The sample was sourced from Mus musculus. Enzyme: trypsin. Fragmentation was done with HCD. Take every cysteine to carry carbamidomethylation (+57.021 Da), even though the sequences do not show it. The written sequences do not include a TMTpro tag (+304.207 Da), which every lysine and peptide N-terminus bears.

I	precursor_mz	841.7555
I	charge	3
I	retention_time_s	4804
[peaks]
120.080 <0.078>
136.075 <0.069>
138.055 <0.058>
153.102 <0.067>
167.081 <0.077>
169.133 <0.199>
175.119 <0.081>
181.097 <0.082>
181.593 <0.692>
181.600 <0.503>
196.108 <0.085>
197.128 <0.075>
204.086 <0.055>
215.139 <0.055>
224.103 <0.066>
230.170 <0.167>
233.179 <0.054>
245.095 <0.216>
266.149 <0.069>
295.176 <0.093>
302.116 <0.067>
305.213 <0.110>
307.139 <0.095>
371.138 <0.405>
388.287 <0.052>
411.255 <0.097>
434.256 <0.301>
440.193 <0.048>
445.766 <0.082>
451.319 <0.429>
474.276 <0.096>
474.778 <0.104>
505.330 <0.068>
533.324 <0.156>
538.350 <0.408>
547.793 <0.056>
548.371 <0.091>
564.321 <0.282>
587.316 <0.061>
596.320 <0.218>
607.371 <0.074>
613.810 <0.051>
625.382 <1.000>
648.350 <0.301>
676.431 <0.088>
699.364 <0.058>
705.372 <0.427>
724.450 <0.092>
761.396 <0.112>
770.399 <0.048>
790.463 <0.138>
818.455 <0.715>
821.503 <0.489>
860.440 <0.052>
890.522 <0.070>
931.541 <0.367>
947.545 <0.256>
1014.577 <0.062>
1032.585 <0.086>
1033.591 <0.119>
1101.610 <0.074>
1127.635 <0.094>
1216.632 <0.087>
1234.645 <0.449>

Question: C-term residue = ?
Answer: Lysine, written K.

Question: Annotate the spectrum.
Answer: y1 at 451.32 | y2 at 538.35 | y3 at 625.38 | y4 at 724.45 | y5 at 821.50 | y5++ at 411.26 | b1 at 434.26 | b2 at 533.32 | b3 at 648.35 | b4 at 705.37 | b5 at 818.46 | b6 at 931.54 | b7 at 1032.59 | b9 at 1234.65 | y3-H2O at 607.37 | y6-H3PO4 at 890.52 | y6-H3PO4++ at 445.77 | y7-H3PO4 at 947.55 | y7-H3PO4++ at 474.28 | y8-H3PO4++ at 547.79 | y9-H3PO4++ at 596.32 | b7-H2O at 1014.58 | b8-H2O at 1101.61 | b9-H2O at 1216.63 | a2 at 505.33 | a5 at 790.46 | int PV-CO at 169.13 | int PV at 197.13 | int LT at 215.14 | int PM(ox) at 245.10 | int PM(ox)G at 302.12 | tag ion at 305.21 | y7-H3PO4++ 13C at 474.78

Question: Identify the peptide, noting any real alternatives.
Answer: EVDGLLTSDPM(ox)GS(ph)PVSSK [almost certain, 99%]